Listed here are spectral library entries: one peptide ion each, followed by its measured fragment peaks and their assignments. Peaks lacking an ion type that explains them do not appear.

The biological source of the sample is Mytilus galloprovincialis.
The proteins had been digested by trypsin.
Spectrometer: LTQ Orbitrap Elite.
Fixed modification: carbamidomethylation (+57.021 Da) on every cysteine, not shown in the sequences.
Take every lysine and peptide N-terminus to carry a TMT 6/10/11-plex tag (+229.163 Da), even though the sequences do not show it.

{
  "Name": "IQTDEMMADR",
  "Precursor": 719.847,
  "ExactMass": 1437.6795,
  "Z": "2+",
  "peak_list": [[104.052, 14, "imm M"], [158.093, 11, "y1-NH3+"], [175.119, 66, "y1+"], [230.170, 100, "tag ion"], [273.120, 11, "y2-NH3+"], [315.259, 18, "a1+"], [343.254, 23, "b1+"], [492.225, 13, "y4+"], [623.263, 20, "y5+"], [687.387, 32, "b4+"], [752.308, 73, "y6+"], [788.435, 16, "a5+"], [816.431, 74, "b5+"], [947.470, 43, "b6+"], [968.381, 18, "y8+"], [1096.440, 36, "y9+"]]
}
Confidence in the match: very high

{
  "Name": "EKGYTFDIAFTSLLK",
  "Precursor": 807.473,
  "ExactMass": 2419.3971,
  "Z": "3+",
  "peak_list": [[120.080, 16, "imm F"], [136.076, 4, "imm Y"], [173.128, 4, "int. SL-CO"], [189.087, 2, "int. TS"], [191.118, 4, "int. AF-CO"], [201.123, 5, "int. SL"], [219.113, 3, "int. AF"], [229.118, 2, "int. DI"], [230.169, 41, "tag ion"], [331.217, 3, "a1+"], [359.213, 5, "b1+"], [376.274, 42, "y1+"], [489.358, 38, "y2+"], [602.441, 18, "y3+"], [671.463, 4, "y4-H2O+"], [688.475, 3, "a2+"], [689.474, 48, "y4+"], [772.515, 4, "y5-H2O+"], [773.487, 4, "b3+"], [790.521, 39, "y5+"], [908.563, 6, "a4+"], [936.553, 5, "b4+"], [937.587, 32, "y6+"], [1008.623, 23, "y7+"], [1184.665, 9, "b6+"], [1236.730, 9, "y9+"], [1299.695, 100, "b7+"], [1394.783, 4, "b8-H2O+"], [1412.771, 10, "b8+"], [1483.806, 18, "b9+"]]
}
Confidence in the match: very high

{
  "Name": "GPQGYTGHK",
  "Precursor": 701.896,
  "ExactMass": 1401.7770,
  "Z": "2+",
  "peak_list": [[110.071, 9, "imm H"], [230.170, 100, "tag ion"], [259.197, 8, "a1+"], [287.192, 19, "b1+"], [376.276, 41, "y1+"], [384.247, 7, "b2+"], [484.307, 15, "a3+"], [512.304, 9, "b3+"], [513.335, 23, "y2+"], [569.327, 22, "b4+"], [570.356, 49, "y3+"], [671.404, 27, "y4+"], [704.395, 28, "a5+"], [732.390, 24, "b5+"], [833.435, 15, "b6+"], [890.456, 18, "b7+"], [891.485, 45, "y6+"], [1116.594, 35, "y8+"]]
}
Confidence in the match: very high

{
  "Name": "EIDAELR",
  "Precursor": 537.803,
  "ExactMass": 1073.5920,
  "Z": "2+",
  "peak_list": [[102.054, 16, "imm E"], [112.087, 19, "imm R-NH3"], [158.092, 31, "y1-NH3+"], [175.119, 75, "y1+"], [230.170, 35, "tag ion"], [271.177, 12, "y2-NH3+"], [288.203, 86, "y2+"], [331.219, 16, "a1+"], [359.212, 15, "b1+"], [429.200, 21, "int. IDAE"], [472.295, 15, "b2+"], [488.283, 80, "y4+"], [587.324, 100, "b3+"], [658.359, 71, "b4+"], [716.396, 23, "y6+"], [759.409, 28, "a5+"], [787.405, 90, "b5+"]]
}
Confidence in the match: high